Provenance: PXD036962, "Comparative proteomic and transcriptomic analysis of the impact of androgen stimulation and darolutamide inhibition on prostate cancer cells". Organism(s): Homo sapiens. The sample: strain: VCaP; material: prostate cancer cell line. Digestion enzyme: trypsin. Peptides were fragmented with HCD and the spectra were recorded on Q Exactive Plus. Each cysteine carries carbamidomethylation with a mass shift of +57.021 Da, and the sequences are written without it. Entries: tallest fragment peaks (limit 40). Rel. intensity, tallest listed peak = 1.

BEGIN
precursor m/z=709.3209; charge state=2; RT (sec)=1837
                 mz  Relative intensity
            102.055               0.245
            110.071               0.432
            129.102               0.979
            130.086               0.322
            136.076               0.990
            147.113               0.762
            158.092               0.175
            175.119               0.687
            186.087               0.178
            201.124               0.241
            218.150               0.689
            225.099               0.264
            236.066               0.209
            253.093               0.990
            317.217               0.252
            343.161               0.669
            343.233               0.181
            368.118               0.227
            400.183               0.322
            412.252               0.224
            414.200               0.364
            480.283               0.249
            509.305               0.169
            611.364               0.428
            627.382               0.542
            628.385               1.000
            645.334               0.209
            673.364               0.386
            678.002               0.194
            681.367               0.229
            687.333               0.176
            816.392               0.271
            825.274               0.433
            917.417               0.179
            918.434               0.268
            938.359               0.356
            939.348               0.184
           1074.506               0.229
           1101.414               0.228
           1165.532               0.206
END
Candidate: DHDNDNNLYVAK (0.99)
Mods: none; Formula: C59H88N18O23; Calculated mass: 1416.6270 Da; Matched intensity: 48%; From protein: Histone-lysine N-methyltransferase KMT5B (KMT5B, Q4FZB7); Location: 750-761; Protein's organism: Homo sapiens; Neutral mass: 1416.627 Da; Order not shown by the fragments: D1-H2, N4-N7
Peaks accounted for:
H immonium	110.071
y1-H2O	129.102
y1-NH3	130.086
Y immonium	136.076
y1	147.113
y2-NH3	201.124
y2	218.150
a2	225.099
b2	253.093
y3	317.217
b3	368.118
y4	480.283
b7	825.274
b8	938.359
b9	1101.414